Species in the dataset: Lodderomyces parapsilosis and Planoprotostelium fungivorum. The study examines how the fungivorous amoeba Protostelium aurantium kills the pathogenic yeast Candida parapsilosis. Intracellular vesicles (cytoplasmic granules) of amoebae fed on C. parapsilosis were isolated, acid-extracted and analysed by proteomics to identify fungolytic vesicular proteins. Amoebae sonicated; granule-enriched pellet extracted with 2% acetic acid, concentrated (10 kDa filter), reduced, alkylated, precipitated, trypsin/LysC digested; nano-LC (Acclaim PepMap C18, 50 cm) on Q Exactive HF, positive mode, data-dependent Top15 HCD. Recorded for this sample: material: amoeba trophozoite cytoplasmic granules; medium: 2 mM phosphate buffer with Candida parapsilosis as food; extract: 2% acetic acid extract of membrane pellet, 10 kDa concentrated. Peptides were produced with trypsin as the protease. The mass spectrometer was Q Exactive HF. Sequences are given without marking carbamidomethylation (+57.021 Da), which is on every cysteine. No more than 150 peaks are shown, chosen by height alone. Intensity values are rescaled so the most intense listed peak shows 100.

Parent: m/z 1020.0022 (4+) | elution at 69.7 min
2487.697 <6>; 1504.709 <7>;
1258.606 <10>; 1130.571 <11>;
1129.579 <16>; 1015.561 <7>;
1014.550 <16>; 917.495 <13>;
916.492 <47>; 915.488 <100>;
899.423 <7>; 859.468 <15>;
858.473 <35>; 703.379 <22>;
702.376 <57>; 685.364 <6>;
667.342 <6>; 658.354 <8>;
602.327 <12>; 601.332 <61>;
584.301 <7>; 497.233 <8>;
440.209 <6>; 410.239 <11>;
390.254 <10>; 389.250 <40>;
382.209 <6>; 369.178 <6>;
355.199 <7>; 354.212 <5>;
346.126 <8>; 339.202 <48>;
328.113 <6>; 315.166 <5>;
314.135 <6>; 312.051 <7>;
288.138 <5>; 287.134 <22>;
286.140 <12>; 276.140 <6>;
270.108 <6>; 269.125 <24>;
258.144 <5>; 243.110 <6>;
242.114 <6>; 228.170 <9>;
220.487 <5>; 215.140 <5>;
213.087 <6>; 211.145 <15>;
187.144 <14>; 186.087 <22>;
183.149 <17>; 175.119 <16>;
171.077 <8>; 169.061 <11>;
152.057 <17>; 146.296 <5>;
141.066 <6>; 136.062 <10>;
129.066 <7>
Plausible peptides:
1) GQTIDGLATSGFIMNHYTGTVPLQAGSTEDVGGVTPDTLR, probability 0.90
Elemental formula: C175H278N48O62S
Precursor error: +0.0 ppm
Identified fragments: [(915.488, "y9"), (601.332, "y5"), (702.376, "y6"), (339.202, "int(PLQ)"), (916.492, "y9 M+1"), (389.250, "y3"), (858.473, "y8"), (269.125, "b3-18"), (703.379, "y6 M+1"), (287.134, "b3"), (186.087, "b2"), (183.149, "int(PL-28)"), (1014.550, "y10"), (175.119, "y1"), (1129.579, "y11"), (859.468, "y8 M+1"), (211.145, "int(PL)"), (187.144, "int(TI-28)"), (917.495, "y9 M+2"), (286.140, "int(IDG)"), (410.239, "int(PLQA)"), (169.061, "b2-17"), (1258.606, "y12"), (390.254, "y3 M+1"), (346.126, "int(TED)"), (497.233, "b5-18"), (584.301, "y5-17"), (1015.561, "y10 M+1"), (129.066, "int(AG)"), (355.199, "int(GTVP)"), (328.113, "int(TED-18)"), (382.209, "b4-18"), (270.108, "b3-17"), (213.087, "int(PD)"), (667.342, "b7-18"), (685.364, "b7"), (314.135, "int(TPD)"), (288.138, "b3 M+1"), (315.166, "int(GGVT)"), (215.140, "int(TI)"), (258.144, "int(GTV)")]